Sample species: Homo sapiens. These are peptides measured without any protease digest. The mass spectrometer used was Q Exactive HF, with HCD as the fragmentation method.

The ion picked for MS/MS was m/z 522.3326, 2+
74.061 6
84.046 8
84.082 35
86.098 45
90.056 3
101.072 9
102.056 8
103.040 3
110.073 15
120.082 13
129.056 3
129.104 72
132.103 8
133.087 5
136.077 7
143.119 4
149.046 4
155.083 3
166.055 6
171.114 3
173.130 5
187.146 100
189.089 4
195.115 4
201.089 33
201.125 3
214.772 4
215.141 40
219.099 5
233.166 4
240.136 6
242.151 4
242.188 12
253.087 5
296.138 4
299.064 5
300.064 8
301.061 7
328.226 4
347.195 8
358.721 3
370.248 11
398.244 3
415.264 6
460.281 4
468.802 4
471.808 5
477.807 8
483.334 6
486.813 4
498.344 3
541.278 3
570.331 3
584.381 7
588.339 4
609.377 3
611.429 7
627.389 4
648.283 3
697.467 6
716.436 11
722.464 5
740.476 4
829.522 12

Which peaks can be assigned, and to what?
74.061,a1
84.046,imm E-H2O
84.082,imm K-NH3
86.098,imm L/I
90.056,y1
101.072,imm Q
102.056,imm E
187.146,a2
201.089,y2-H2O
215.141,b2
219.099,y2
242.151,int. QL
242.188,int. LK
328.226,b3
347.195,y3
358.721,y6^2
370.248,int. LKQ
415.264,y7^2
460.281,y4
468.802,b8-H2O^2
471.808,y8^2
477.807,b8^2
483.334,int. LLKQ
498.344,int. KQLK
570.331,y5-H2O
584.381,b5
588.339,y5
697.467,b6
716.436,y6
829.522,y7

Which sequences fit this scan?
* TLLKQLKEA: very strong, 99%

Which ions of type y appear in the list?
y1, y2, y3, y4, y5, y6, y7 and y8.

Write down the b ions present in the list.
b2, b3, b5, b6 and b8.

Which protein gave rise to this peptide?
Asparagine synthetase [glutamine-hydrolyzing] (ASNS, P08243), residues 269 to 277.

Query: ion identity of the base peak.
For m/z 187.146, the assignment is a2: the first 2 residues (TL), charge 1+, minus CO.